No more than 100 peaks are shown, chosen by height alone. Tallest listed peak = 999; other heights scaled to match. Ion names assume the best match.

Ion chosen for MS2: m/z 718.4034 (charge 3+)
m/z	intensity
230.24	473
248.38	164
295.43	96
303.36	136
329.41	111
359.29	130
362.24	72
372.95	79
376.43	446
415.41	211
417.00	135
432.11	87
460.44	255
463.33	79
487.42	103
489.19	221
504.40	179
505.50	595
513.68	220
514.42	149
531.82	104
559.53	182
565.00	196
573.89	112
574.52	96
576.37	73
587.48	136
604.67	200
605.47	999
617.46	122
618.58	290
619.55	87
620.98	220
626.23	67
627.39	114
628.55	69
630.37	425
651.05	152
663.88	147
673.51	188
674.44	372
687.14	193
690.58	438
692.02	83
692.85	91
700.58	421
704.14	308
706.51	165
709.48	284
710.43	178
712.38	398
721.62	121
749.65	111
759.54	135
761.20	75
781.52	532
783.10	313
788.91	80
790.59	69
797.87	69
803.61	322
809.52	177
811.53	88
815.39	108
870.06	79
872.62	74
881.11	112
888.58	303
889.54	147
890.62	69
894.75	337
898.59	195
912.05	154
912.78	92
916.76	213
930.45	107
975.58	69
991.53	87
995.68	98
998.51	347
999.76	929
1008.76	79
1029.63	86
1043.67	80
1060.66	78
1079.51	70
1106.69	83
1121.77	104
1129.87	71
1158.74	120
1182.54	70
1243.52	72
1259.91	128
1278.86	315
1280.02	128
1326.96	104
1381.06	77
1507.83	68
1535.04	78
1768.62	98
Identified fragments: no assignments
Proposed peptides: unidentified

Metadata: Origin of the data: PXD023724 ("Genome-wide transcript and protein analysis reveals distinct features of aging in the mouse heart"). The biological material was derived from Mus musculus. Cross-sectional aging study of hearts from genetically diverse Diversity Outbred mice at 6, 12 and 18 months of age, combining transcriptome and TMT proteome data to find age-related changes and genetic loci modulating them. Ten mice of mixed age and sex were labelled per TMT 10-plex batch, and each batch was fractionated. Conditions of this sample: strain: Diversity Outbred; material: heart; mixed in run: 10 mice of ages 6, 12 and 18 months, both sexes. The peptides result from digestion with trypsin. Instrument = Orbitrap Fusion; fragmentation = CID. Expect fragment mass errors of up to 0.5 m/z.